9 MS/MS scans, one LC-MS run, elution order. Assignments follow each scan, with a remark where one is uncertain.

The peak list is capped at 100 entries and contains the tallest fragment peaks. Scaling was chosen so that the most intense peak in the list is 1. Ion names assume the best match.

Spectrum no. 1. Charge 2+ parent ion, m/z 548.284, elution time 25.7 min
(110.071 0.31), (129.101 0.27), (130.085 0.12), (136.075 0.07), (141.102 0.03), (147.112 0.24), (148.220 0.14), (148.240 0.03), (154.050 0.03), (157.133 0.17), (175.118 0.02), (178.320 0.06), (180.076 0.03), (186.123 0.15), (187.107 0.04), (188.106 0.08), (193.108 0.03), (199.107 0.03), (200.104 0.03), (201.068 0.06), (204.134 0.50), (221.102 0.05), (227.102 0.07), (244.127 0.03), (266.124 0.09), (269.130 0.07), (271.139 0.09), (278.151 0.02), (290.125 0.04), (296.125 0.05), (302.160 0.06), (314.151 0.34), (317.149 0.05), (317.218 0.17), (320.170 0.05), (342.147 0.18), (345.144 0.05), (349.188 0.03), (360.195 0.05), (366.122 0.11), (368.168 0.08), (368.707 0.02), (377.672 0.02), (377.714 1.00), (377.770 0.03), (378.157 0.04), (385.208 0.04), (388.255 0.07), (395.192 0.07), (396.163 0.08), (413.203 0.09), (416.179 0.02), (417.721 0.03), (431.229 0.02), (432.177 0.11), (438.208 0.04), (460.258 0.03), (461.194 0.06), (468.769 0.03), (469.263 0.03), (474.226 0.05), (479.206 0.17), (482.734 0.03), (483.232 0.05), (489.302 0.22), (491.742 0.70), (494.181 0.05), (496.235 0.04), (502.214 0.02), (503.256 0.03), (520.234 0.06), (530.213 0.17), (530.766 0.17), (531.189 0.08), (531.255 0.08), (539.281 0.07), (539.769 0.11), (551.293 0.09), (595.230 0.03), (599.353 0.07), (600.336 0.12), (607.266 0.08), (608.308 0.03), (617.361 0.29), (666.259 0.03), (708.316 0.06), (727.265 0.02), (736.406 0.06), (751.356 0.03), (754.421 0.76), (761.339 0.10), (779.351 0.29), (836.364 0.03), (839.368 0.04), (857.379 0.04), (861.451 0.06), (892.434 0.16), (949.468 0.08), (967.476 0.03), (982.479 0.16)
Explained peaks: imm(H) = 110.071; y_1-H2O = 129.101; y_1-NH3 = 130.085; y_1 = 147.112; y_2-H2O = 186.123; y_2-NH3 = 187.107; y_2 = 204.134; internal HQ = 266.124; a_2 = 314.151; y_3 = 317.218; b_2 = 342.147; internal C[Nethylmaleimide]H = 366.122; y_7-H2O++ = 368.707; y_7++ = 377.714; y_4 = 388.255; b_7-NH3++ = 438.208; b_3-H2O = 461.194; b_3 = 479.206; y_8-H2O++ = 482.734; y_8-NH3++ = 483.232; y_5 = 489.302; y_8++ = 491.742; internal C[Nethylmaleimide]HQ = 494.181; p-H2O++ = 539.281; p-NH3++ = 539.769; internal C[Nethylmaleimide]HQT = 595.230; y_6-H2O = 599.353; y_6-NH3 = 600.336; b_4 = 607.266; y_6 = 617.361; b_5 = 708.316; y_7-H2O = 736.406; a_6 = 751.356; y_7 = 754.421; b_6-H2O = 761.339; b_6 = 779.351; b_7 = 892.434; y_8 = 982.479
Match: LC[Nethylmaleimide]HQTALGK, 0.99
Mods: N-ethylmaleimide on C2
Neutral mass: 1094.553 Da

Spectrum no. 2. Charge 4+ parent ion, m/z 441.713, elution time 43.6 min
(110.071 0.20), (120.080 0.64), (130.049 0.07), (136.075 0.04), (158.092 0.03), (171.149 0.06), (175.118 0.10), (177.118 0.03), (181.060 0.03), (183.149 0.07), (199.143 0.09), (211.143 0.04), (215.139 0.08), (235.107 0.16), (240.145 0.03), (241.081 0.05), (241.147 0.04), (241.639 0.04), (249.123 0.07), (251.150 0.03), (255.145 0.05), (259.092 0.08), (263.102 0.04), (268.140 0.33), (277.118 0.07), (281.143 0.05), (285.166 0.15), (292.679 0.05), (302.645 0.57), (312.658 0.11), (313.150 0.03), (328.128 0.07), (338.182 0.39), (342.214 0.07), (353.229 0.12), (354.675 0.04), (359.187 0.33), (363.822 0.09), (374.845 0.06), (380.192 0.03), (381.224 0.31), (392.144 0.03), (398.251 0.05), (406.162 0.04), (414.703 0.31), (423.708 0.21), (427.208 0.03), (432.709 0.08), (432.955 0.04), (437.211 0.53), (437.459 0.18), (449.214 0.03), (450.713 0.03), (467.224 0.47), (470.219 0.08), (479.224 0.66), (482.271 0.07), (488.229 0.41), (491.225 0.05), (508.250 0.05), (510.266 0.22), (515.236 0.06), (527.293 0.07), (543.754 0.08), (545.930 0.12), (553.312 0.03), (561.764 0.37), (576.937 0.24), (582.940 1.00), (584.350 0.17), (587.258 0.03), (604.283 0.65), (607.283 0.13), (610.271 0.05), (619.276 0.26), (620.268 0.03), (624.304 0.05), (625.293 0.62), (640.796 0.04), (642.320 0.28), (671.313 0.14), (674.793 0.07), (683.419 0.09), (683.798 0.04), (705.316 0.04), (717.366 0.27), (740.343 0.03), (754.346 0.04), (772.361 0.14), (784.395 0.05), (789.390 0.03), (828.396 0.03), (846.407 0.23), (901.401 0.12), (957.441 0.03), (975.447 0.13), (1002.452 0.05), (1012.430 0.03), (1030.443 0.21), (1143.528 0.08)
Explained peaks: imm(H) = 110.071; imm(F) = 120.080; imm(Y) = 136.075; y_1-NH3 = 158.092; y_1 = 175.118; internal DF-CO = 235.107; internal EE-H2O = 241.081; internal FE-CO = 249.123; internal LH = 251.150; b_4-H2O++ = 255.145; internal EE = 259.092; internal DF = 263.102; b_2-NH3 = 268.140; internal FE = 277.118; b_2 = 285.166; y_4++ = 302.645; b_5-H2O++ = 312.658; b_5-NH3++ = 313.150; y_2 = 338.182; y_5++ = 359.187; y_8+++ = 374.845; internal ELH = 380.192; b_3-NH3 = 381.224; internal EDF = 392.144; b_3 = 398.251; internal FEE = 406.162; y_6-H2O++ = 414.703; y_6++ = 423.708; p-H2O++++ = 437.211; p-NH3++++ = 437.459; y_3-H2O = 449.214; b_7-H2O++ = 450.713; y_3 = 467.224; y_7-H2O++ = 479.224; y_7++ = 488.229; b_4-NH3 = 510.266; b_8-H2O++ = 515.236; b_4 = 527.293; y_12+++ = 545.930; y_8++ = 561.764; y_4-NH3 = 587.258; y_4 = 604.283; y_9-H2O++ = 610.271; y_9++ = 619.276; b_5-H2O = 624.304; b_5-NH3 = 625.293; b_10-NH3++ = 640.796; b_5 = 642.320; y_10-H2O++ = 674.793; y_10++ = 683.798; b_11-NH3++ = 705.316; y_5 = 717.366; y_11++ = 740.343; b_6-NH3 = 772.361; b_6 = 789.390; y_6-H2O = 828.396; y_6 = 846.407; b_7-NH3 = 901.401; y_7-H2O = 957.441; y_7 = 975.447; b_8-NH3 = 1030.443; b_9-NH3 = 1143.528
Match: QRIEDFEELHEYR, 0.99
Mods: none
Neutral mass: 1762.823 Da

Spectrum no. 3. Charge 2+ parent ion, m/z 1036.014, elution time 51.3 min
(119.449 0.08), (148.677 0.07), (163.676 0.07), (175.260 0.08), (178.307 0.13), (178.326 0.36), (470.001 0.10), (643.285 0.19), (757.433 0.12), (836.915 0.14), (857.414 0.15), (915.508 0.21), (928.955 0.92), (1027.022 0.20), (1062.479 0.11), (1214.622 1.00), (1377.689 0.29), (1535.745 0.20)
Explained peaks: internal PSHSAY = 643.285; y_7 = 757.433; y_16++ = 836.915; b_8 = 857.414; y_9 = 915.508; y_18++ = 928.955; p-H2O++ = 1027.022; y_12 = 1214.622; y_13 = 1377.689; y_15 = 1535.745
Match: TLPSHSAYPSDASPAAPFVR, 0.90
Mods: none
Neutral mass: 2070.013 Da

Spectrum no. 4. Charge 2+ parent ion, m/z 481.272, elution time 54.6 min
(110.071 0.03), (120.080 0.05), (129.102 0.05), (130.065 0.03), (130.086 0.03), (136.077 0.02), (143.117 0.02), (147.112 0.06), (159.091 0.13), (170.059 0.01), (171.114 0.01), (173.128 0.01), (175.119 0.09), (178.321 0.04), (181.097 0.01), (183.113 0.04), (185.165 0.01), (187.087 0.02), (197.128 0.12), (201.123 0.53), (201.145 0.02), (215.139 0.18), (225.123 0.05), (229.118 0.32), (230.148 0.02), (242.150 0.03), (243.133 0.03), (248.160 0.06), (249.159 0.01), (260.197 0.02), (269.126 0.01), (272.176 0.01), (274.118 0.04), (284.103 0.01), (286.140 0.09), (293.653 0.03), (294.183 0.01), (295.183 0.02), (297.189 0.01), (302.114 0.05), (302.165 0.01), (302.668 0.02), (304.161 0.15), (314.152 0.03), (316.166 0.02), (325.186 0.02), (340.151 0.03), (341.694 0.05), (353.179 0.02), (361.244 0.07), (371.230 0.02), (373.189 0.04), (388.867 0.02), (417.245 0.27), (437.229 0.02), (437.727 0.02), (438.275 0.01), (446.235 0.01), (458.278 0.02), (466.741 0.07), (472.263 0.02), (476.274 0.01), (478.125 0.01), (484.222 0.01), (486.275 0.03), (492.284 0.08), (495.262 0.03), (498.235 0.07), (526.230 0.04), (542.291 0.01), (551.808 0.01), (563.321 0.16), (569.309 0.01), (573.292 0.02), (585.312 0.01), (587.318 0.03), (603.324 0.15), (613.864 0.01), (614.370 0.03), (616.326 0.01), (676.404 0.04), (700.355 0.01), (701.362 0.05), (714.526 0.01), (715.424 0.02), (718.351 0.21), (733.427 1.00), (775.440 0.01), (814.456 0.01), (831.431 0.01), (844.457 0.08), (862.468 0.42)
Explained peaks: y_1-H2O = 129.102; y_1-NH3 = 130.086; internal GL-CO = 143.117; y_1 = 147.112; internal GL = 171.114; internal LT-H2O = 197.128; a_2 = 201.123; internal LT = 215.139; b_2 = 229.118; y_2-H2O = 230.148; internal GLA = 242.150; y_2 = 248.160; b_3 = 286.140; internal LAM = 316.166; y_3 = 361.244; internal GLAM = 373.189; p-H2O++ = 472.263; y_4 = 492.284; y_5 = 563.321; y_6 = 676.404; y_7 = 733.427; y_8-H2O = 844.457; y_8 = 862.468
Match: VEGLAMLTK, 0.99
Mods: none
Neutral mass: 960.529 Da

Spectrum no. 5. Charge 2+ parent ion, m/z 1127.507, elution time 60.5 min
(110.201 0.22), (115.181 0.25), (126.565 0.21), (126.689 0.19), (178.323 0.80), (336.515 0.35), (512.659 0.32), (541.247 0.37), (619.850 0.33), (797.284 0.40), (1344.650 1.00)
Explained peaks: b_6 = 797.284; y_11 = 1344.650
Match: TC[Nethylmaleimide]SENHLPPYVTSYDQFK, 0.60
Neutral mass: 2252.999 Da

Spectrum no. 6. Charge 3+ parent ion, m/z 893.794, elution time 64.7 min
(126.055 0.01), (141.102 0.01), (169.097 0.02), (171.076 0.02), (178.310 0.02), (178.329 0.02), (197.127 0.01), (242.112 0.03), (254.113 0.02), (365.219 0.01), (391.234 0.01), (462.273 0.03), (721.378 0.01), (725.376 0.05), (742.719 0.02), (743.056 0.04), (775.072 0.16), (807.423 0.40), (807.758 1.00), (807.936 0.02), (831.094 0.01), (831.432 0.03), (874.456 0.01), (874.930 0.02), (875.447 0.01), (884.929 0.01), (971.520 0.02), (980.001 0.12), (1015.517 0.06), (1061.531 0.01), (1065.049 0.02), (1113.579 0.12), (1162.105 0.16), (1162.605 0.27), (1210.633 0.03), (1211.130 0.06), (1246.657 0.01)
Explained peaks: b_2-H2O = 171.076; b_3-H2O = 242.112; internal PPVA = 365.219; internal PPPV = 391.234; internal PPPVA = 462.273; y_14++ = 725.376; y_24+++ = 807.423; y_24+++ isotope = 807.758; y_17++ = 874.930; y_19++ = 980.001; y_20++ = 1015.517; y_21++ = 1065.049; y_22++ = 1113.579; y_23++ = 1162.105; y_23++ isotope = 1162.605; y_24++ = 1210.633; y_24++ isotope = 1211.130
Match: STAPPPVAPLPSDFGRPAATEIASSSR, 0.90
Mods: none
Neutral mass: 2678.360 Da

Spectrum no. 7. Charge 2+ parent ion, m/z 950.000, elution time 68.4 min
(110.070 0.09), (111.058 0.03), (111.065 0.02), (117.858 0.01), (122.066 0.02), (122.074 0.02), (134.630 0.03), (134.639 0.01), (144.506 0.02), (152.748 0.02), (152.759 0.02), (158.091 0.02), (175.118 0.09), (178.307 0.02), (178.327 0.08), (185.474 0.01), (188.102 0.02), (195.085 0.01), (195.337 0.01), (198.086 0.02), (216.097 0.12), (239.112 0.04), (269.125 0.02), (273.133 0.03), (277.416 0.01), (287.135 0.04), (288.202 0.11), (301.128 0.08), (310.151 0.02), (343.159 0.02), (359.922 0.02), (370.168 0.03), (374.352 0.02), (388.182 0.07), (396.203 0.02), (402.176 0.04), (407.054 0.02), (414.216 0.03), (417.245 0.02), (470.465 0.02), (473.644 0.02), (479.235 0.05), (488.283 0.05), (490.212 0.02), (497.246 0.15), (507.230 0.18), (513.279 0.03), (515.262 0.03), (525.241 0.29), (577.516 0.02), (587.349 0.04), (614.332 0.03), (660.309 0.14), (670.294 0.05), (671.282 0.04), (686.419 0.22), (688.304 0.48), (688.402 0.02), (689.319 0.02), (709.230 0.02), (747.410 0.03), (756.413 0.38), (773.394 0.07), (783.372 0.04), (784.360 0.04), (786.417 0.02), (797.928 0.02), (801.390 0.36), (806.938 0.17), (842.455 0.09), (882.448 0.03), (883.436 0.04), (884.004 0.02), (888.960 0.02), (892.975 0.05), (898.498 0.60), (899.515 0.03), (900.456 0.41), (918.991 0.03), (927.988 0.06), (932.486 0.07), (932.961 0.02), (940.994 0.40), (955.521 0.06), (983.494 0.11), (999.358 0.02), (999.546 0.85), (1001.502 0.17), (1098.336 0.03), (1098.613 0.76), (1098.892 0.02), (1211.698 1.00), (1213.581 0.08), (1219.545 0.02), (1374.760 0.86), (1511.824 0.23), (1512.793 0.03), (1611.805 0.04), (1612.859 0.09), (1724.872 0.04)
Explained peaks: imm(H) = 110.070; y_1-NH3 = 158.091; y_1 = 175.118; a_2 = 188.102; b_2-H2O = 198.086; b_2 = 216.097; internal TH = 239.112; b_3-H2O = 269.125; internal HY-CO = 273.133; b_3 = 287.135; y_2 = 288.202; internal HY = 301.128; internal ATH = 310.151; b_4-H2O = 370.168; b_4 = 388.182; internal THY = 402.176; internal HYL = 414.216; y_3 = 417.245; y_4 = 488.283; a_5 = 497.246; b_5-H2O = 507.230; internal HYLV = 513.279; internal THYL = 515.262; b_5 = 525.241; y_5 = 587.349; a_6 = 660.309; b_6-H2O = 670.294; b_6-NH3 = 671.282; y_6 = 686.419; b_6 = 688.304; y_13-H2O++ = 747.410; y_13++ = 756.413; a_7 = 773.394; b_7-H2O = 783.372; b_7-NH3 = 784.360; y_14-H2O++ = 797.928; b_7 = 801.390; y_14++ = 806.938; y_15++ = 842.455; b_8-H2O = 882.448; b_8-NH3 = 883.436; y_16++ = 892.975; y_8 = 898.498; b_8 = 900.456; p-H2O++ = 940.994; b_9-H2O = 983.494; y_9 = 999.546; b_9 = 1001.502; y_10 = 1098.613; y_11 = 1211.698; b_11 = 1213.581; y_12 = 1374.760; y_13 = 1511.824; b_15 = 1611.805; y_14 = 1612.859; b_16 = 1724.872
Match: NTATHYLVTPDVVAELR, 0.99
Mods: none
Neutral mass: 1897.985 Da

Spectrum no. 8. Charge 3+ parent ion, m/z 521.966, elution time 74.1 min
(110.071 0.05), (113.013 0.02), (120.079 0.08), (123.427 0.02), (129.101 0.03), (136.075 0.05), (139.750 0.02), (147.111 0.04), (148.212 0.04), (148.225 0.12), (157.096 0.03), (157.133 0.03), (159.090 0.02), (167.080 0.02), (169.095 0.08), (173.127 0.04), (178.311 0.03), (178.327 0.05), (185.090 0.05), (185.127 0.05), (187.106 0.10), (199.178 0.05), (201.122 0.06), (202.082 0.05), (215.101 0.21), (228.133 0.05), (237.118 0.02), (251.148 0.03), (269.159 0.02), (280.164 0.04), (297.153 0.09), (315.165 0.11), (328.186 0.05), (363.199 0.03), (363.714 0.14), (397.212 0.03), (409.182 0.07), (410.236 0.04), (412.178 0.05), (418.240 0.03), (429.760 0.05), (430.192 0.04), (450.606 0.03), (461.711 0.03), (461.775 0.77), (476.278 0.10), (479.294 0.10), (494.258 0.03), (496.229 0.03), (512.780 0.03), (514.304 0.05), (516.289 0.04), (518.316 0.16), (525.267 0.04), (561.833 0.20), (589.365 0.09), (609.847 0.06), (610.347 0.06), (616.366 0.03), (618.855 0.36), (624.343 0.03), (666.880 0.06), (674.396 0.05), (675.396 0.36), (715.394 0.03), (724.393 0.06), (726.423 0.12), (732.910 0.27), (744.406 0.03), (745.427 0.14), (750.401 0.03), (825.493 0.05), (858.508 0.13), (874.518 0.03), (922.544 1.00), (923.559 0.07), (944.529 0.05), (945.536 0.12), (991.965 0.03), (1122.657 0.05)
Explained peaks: imm(H) = 110.071; internal SI-CO = 173.127; a_2 = 187.106; internal SI = 201.122; internal NS = 202.082; b_2 = 215.101; internal LN = 228.133; internal HI = 251.148; internal LNS-H2O = 297.153; internal LNS = 315.165; b_3 = 328.186; y_3 = 363.199; y_6++ = 363.714; internal DLNS = 430.192; y_8++ = 461.775; y_4 = 476.278; p-NH3+++ = 516.289; y_9++ = 518.316; y_10++ = 561.833; y_5 = 589.365; y_11-H2O++ = 609.847; y_11-NH3++ = 610.347; y_11++ = 618.855; y_12-NH3++ = 666.880; y_12++ = 675.396; y_13-NH3++ = 724.393; y_6 = 726.423; y_13++ = 732.910; y_7 = 825.493; y_8 = 922.544; y_10 = 1122.657
Match: VDLNSIPVHILTSR, 0.99
Mods: none
Neutral mass: 1562.876 Da

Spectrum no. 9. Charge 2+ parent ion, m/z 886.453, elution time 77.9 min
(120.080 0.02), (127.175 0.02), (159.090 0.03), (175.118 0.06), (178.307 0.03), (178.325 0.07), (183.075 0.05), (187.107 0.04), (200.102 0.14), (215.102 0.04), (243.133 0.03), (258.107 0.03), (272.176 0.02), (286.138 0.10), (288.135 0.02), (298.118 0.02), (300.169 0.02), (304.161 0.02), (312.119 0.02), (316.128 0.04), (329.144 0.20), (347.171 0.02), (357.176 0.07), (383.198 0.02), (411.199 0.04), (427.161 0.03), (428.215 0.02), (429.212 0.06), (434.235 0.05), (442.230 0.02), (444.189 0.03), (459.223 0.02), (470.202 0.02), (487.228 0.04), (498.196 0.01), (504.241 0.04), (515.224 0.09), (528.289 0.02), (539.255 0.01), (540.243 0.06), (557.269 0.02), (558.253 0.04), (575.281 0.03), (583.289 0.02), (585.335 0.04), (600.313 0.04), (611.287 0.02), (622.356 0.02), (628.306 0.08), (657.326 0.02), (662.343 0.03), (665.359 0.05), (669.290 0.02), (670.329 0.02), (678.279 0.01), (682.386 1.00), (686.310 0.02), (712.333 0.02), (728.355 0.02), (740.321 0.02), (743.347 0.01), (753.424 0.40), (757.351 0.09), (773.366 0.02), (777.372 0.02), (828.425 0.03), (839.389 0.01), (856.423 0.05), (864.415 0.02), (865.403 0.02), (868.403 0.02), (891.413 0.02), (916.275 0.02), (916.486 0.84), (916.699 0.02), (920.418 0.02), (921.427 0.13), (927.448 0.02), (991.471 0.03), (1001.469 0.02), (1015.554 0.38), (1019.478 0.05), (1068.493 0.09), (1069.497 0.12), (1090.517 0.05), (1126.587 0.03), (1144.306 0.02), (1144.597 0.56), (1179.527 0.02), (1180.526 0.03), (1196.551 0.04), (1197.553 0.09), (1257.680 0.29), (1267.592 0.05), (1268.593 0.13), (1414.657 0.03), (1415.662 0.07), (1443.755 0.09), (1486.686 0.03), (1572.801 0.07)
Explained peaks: imm(W) = 159.090; y_1 = 175.118; b_2-NH3 = 183.075; b_2 = 200.102; internal LE = 243.133; internal QE = 258.107; internal WL-CO = 272.176; internal EW-CO = 288.135; internal EW-H2O = 298.118; internal WL = 300.169; y_2 = 304.161; b_3-NH3 = 312.119; internal EW = 316.128; b_3 = 329.144; internal EWL-H2O = 411.199; internal EWL = 429.212; internal QEW = 444.189; a_4 = 487.228; b_4-NH3 = 498.196; b_4 = 515.224; internal QEWL = 557.269; internal EWLE = 558.253; y_5 = 585.335; a_5 = 600.313; b_5 = 628.306; y_6-NH3 = 665.359; y_6 = 682.386; b_6-NH3 = 740.321; y_7 = 753.424; b_6 = 757.351; a_7 = 828.425; b_7-NH3 = 839.389; b_7 = 856.423; y_8 = 916.486; b_8-H2O = 1001.469; y_9 = 1015.554; b_8 = 1019.478; b_9 = 1090.517; y_10-H2O = 1126.587; y_10 = 1144.597; y_11 = 1257.680; b_11-NH3 = 1267.592; y_12 = 1443.755; y_13 = 1572.801
Match: AQEWLEVYAPPALER, 0.99
Mods: none
Neutral mass: 1770.891 Da
Another precursor seems to contribute: DVAAFAQFGSDLDASTR, charge 2, m/z 885.92; its peaks: b_2 = 215.102; b_3 = 286.138; b_4 = 357.176; y_4 = 434.235; b_5 = 504.241; b_6 = 575.281; y_6 = 662.343; y_7 = 777.372; y_9 = 921.427; y_10 = 1068.493; y_11 = 1196.551; y_13 = 1414.657

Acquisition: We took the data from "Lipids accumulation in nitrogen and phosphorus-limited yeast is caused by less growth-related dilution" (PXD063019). Species in the dataset: Yarrowia lipolytica and Rhodotorula toruloides. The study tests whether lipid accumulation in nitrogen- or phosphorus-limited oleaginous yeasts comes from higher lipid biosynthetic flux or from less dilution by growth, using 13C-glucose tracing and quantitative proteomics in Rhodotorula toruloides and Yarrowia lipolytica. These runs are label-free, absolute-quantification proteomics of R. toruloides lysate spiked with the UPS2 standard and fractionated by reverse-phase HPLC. Sample conditions: strain: IFO0880; material: cells; method: label-free data-dependent acquisition, Orbitrap Fusion Lumos. Protease: trypsin. Peptide fragmentation: HCD.